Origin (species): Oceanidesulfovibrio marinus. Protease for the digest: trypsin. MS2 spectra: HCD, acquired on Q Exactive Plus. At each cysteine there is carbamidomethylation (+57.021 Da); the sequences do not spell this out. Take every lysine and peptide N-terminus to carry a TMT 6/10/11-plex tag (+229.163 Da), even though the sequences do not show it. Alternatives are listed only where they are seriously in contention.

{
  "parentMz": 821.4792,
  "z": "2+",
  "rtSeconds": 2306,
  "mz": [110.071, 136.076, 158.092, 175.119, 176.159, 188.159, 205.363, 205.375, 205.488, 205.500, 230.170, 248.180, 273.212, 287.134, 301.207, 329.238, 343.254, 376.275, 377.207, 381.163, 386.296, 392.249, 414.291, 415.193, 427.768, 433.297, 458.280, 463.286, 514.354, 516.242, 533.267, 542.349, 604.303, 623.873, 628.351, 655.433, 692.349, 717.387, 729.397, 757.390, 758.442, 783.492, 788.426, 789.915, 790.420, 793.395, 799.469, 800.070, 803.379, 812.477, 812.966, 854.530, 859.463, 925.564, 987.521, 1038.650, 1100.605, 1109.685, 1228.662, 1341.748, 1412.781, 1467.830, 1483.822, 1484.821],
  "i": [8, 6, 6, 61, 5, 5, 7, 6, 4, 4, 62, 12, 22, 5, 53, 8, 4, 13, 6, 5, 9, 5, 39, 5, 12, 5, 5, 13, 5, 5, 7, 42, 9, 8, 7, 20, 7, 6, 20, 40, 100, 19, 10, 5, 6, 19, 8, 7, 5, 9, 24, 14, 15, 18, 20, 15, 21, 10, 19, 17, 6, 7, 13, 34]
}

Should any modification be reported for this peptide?
No modification to report.

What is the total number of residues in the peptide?
13 residues in total.

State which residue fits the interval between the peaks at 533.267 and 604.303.
The gap equals 71.036 and corresponds to alanine (A), which has a residue mass of 71.037.

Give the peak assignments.
y1 = 175.119; y4 = 533.267; y5 = 604.303; y6 = 717.387; y7 = 788.426; y8 = 859.463; y9 = 987.521; y10 = 1100.605; y11 = 1228.662; y12 = 1341.748; b1 = 301.207; b2 = 414.291; b3 = 542.349; b4 = 655.433; b5 = 783.492; b6 = 854.530; b7 = 925.564; b8 = 1038.650; b9 = 1109.685; b12 = 1467.830; y1-NH3 = 158.092; y2-NH3 = 287.134; y3-NH3 = 415.193; y4-NH3 = 516.242; a1 = 273.212; a2 = 386.296; a3 = 514.354; precursor-H2O^2 = 812.477; precursor-NH3^2 = 812.966; cleaved tag = 230.170

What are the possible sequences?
{"ALQLQAALATQER": "99%"}

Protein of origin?
PEP-CTERM system TPR-repeat protein PrsT (prsT, A0A6P1ZFK3), residues 275 to 287.

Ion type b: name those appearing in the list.
b1, b2, b3, b4, b5, b6, b7, b8, b9 and b12.